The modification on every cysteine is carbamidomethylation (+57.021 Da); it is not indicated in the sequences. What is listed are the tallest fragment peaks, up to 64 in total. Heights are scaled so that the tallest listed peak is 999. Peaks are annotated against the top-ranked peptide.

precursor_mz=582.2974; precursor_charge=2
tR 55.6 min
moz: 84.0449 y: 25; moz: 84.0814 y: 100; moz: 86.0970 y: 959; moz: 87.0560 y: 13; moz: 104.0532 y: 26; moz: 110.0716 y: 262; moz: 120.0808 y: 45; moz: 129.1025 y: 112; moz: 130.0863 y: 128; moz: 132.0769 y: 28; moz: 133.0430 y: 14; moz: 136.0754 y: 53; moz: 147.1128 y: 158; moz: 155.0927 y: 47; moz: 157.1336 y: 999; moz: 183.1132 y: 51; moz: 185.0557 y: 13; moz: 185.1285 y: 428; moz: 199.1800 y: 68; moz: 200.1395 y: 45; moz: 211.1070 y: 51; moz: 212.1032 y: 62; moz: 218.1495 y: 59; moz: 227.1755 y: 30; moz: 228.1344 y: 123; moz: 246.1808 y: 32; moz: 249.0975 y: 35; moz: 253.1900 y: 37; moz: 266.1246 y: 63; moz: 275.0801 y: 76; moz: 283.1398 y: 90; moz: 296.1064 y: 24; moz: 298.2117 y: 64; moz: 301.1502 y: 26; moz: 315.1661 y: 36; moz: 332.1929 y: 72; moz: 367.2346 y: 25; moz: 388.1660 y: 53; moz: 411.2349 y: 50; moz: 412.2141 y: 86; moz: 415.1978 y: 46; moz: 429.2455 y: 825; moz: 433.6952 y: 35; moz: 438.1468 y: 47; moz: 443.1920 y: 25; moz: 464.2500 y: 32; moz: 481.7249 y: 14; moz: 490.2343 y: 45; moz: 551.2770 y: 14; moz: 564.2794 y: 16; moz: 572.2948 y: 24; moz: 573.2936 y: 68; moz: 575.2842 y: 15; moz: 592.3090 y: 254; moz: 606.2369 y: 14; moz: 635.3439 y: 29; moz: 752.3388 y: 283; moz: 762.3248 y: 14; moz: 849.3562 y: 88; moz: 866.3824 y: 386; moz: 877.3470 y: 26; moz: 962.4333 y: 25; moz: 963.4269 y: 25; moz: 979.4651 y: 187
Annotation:
K-NH3 immonium 84.08
L/I immonium 86.10
N immonium 87.06
y1-H2O 129.10
y1-NH3 130.09
C(cam) immonium 133.04
Y immonium 136.08
y1 147.11
a2 157.13
b2 185.13
int(LL-CO) 199.18
y2-H2O 200.14
int(PN) 212.10
y2 218.15
int(LL) 227.18
int(LN) 228.13
int(NC) 275.08
int(PNA) 283.14
b3 298.21
y3-NH3 315.17
y3 332.19
int(LNC) 388.17
y4-H2O 411.23
y4 429.25
y7²⁺ 433.70
int(NCY) 438.15
y8-NH3²⁺ 481.72
y8²⁺ 490.23
parent-H2O²⁺ 573.29
y5-NH3 575.28
y5 592.31
y6 752.34
y7-NH3 849.36
y7 866.38
y8-NH3 962.43
y8 979.47
Candidates:
1. ALLNCYPNAK: 0.99
Modified residues: only the fixed ones
Monoisotopic mass: 1162.5805 Da
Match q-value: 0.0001
Stretches of unproven order: A1-L2

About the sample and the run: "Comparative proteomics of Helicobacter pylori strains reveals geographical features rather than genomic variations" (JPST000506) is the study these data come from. Cleavage enzyme: trypsin.